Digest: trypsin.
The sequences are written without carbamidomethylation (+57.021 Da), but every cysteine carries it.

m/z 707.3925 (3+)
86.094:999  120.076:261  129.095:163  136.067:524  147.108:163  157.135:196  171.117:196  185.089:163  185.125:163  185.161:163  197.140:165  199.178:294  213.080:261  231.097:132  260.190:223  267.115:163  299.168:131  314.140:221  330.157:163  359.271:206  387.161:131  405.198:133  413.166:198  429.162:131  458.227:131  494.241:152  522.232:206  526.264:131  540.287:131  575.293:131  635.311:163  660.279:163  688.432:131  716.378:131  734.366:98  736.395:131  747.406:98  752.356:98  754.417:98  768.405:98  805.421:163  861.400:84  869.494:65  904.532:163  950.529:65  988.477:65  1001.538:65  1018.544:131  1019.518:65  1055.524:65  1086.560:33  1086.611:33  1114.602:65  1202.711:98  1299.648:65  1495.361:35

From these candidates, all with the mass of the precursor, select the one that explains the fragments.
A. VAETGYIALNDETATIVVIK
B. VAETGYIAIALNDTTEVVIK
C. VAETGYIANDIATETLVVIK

B: VAETGYIAIALNDTTEVVIK. Tally of matched b and y ions: 8 for A, 11 for B and 7 for C.

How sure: 0.99
Peaks accounted for:
86.09: imm L/I
260.19: y(2)
359.27: y(3)
171.12: b(2)
147.11: y(1)
805.42: b(8)
904.53: y(8)
458.23: b(5)
688.43: y(6)
716.38: b(7)-H2O
1018.54: y(9)
734.37: b(7)
1202.71: y(11)
1001.54: y(9)-NH3
1114.60: y(10)-NH3